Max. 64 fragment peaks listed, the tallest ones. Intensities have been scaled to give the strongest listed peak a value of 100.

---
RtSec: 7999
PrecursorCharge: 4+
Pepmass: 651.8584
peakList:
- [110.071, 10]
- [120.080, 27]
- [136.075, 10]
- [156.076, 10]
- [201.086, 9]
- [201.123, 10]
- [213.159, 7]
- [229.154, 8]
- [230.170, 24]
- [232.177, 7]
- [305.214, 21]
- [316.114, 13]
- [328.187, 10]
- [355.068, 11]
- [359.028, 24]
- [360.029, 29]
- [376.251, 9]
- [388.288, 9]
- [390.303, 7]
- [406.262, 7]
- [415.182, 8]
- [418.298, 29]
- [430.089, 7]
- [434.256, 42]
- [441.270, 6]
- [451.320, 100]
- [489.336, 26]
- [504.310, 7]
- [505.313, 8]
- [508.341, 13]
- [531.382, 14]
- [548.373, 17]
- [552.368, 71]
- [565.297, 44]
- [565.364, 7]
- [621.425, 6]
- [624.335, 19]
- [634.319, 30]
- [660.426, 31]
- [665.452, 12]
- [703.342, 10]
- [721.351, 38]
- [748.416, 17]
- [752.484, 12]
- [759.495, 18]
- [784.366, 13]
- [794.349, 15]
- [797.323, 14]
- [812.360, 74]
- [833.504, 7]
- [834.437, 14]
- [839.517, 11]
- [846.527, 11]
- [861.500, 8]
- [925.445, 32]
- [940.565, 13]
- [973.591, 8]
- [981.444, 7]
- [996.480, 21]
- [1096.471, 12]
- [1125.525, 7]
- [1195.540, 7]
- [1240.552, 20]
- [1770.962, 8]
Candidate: [TMTpro]-EMSC[Carbamidomethyl]IAEDVIIVTSSLTK[TMTpro]
Estimated confidence: very high, 99%
Mods: a TMTpro tag on the N-terminus, carbamidomethylation on C4 and a TMTpro tag on K18
Monoisotopic mass: 2603.4047 Da
Backbone bonds with an ion: 13 of 17
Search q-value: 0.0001
Protein match: Coatomer subunit gamma-1 (Copg1, Q9QZE5)
Residues: 94-111
Precursor neutral mass: 2603.404 Da
Order not fixed by the main ion series: S3-C4, V9-V12
Ions assigned:
451.320	y1 +K[TMTpro]
552.368	y2 +T
665.452	y3 +L
752.484	y4 +S
839.517	y5 +S
940.565	y6 +T
434.256	b1 +[TMTpro]-E
565.297	b2 +M
812.360	b4 +SC[Carbamidomethyl]
925.445	b5 +I
996.480	b6 +A
1125.525	b7 +E
1240.552	b8 +D
634.319	b3-H2O
794.349	b4-H2O
406.262	a1
624.335	a3
784.366	a4
201.086	internal-AE
201.123	internal-VT
213.159	internal-VI
316.114	internal-AED
328.187	internal-DVI
415.182	internal-AEDV
441.270	internal-DVII
305.214	intact tag

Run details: Sample: Mus musculus. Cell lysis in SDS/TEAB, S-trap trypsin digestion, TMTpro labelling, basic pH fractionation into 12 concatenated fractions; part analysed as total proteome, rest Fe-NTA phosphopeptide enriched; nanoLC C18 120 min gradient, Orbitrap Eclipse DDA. Sample details: material: chondrocytes; extract: total protein (unenriched); fraction: 08. Protease: trypsin.